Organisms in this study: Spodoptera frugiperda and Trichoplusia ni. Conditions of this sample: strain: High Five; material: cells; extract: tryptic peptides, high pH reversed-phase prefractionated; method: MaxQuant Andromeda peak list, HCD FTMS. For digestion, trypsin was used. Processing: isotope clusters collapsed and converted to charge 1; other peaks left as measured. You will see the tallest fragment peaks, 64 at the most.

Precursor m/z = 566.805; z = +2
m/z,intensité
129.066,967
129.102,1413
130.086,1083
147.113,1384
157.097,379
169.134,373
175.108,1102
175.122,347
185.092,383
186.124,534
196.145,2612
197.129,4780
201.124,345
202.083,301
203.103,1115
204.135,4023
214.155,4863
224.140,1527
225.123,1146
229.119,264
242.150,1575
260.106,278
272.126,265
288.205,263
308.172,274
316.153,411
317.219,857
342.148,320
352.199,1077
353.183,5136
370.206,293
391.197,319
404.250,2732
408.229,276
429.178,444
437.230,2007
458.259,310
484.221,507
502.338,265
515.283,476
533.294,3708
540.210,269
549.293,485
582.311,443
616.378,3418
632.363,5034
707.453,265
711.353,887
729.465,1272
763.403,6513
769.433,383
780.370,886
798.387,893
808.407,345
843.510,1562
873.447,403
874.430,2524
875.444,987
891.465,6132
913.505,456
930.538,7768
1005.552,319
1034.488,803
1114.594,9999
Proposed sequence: QIQMVESIGK
Confidence in the match: 0.99
PTMs: none | Formula: C48H85N13O16S | Monoisotopic mass: 1131.5958 Da | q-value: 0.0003 | Order taken from the database: Q1-I2
Peak identities: 129.102 -> y1-H2O | 130.086 -> y1-NH3 | 147.113 -> y1 | 186.124 -> y2-H2O | 201.124 -> internal SI | 204.135 -> y2 | 214.155 -> a2 | 224.140 -> b2-H2O | 225.123 -> b2-NH3 | 229.119 -> internal VE | 242.150 -> b2 | 260.106 -> internal QM | 308.172 -> y6-NH3 2+ | 316.153 -> internal VES | 317.219 -> y3 | 352.199 -> b3-H2O | 353.183 -> b3-NH3 | 370.206 -> b3 | 404.250 -> y4 | 437.230 -> y8-H2O 2+ | 484.221 -> b4-NH3 | 515.283 -> y5-H2O | 533.294 -> y5 | 582.311 -> b5-H2O | 632.363 -> y6 | 711.353 -> b6-H2O | 763.403 -> y7 | 798.387 -> b7-H2O | 873.447 -> y8-H2O | 874.430 -> y8-NH3 | 891.465 -> y8